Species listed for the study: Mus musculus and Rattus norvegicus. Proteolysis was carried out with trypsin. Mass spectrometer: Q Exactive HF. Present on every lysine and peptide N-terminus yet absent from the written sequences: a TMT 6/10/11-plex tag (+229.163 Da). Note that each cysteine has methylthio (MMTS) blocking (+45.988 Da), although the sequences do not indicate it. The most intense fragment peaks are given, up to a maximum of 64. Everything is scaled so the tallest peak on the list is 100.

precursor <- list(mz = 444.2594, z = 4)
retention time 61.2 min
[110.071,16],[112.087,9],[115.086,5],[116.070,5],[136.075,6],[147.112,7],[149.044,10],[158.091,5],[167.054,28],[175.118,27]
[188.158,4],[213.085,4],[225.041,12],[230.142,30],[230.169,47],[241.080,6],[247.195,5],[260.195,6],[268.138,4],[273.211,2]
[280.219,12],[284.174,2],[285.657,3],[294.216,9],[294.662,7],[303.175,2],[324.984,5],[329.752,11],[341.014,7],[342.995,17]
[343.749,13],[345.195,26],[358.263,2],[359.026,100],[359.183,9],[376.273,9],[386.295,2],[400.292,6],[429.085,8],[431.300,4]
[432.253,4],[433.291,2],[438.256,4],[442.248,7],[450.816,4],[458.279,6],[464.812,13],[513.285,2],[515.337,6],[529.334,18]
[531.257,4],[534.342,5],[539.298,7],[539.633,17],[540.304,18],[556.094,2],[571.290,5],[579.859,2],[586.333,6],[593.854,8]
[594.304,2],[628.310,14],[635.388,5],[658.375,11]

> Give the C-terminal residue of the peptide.
Arginine (R)

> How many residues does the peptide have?
10 amino acid residues.

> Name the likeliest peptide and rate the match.
KVLEEEEQRR [confident]

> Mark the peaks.
112.087 (imm(R-NH3)), 158.091 (y1-NH3), 175.118 (y1), 230.142 (y3 2+), 230.169 (tag ion), 285.657 (y4-H2O 2+), 294.216 (b1 2+), 294.662 (y4 2+), 343.749 (b2 2+), 359.183 (y5 2+), 400.292 (b3 2+), 442.248 (y3-NH3), 464.812 (b4 2+), 529.334 (b5 2+), 571.290 (y4-NH3), 593.854 (b6 2+), 594.304 (y9 2+), 658.375 (b7 2+)

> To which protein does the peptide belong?
Non-muscle caldesmon (Cald1, Q62736, Rattus norvegicus), residues 316 to 325 (not unique: other genes encoding it, 1).